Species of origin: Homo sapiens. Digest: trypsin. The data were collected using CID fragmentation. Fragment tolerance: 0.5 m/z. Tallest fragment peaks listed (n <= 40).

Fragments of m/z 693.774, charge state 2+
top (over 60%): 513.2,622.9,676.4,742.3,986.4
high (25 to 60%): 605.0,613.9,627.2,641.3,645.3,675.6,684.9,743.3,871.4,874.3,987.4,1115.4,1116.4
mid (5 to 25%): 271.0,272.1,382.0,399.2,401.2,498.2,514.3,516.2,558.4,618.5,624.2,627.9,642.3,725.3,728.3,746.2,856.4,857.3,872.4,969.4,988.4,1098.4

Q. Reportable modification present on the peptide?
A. No, there is none to report.

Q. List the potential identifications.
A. AAEEDETQNQHD [0.99]

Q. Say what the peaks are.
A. 271.0 y2, 272.1 b3, 382.0 y3-NH3, 399.2 y3, 401.2 b4, 498.2 b5-H2O, 513.2 y4, 514.3 y4 isotope, 516.2 b5, 558.4 y9^2, 622.9 y10^2, 624.2 y5-NH3, 641.3 y5, 642.3 y5 isotope, 645.3 b6, 684.9 parent-H2O^2, 725.3 y6-NH3, 728.3 b7-H2O, 742.3 y6, 743.3 y6 isotope, 746.2 b7, 856.4 b8-H2O, 871.4 y7, 872.4 y7 isotope, 874.3 b8, 969.4 y8-NH3, 986.4 y8, 987.4 y8 isotope, 1098.4 b10-H2O or y9-NH3, 1115.4 y9

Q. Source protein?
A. DNA topoisomerase 2-beta (TOP2B, Q02880), residues 1118 to 1129.

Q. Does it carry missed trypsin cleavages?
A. It has none.

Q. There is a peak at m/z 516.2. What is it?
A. The peak at m/z 516.2 comes from b5, that is, the first 5 residues (AAEED), charge 1+.

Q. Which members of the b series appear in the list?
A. b3, b4, b5, b6, b7 and b8.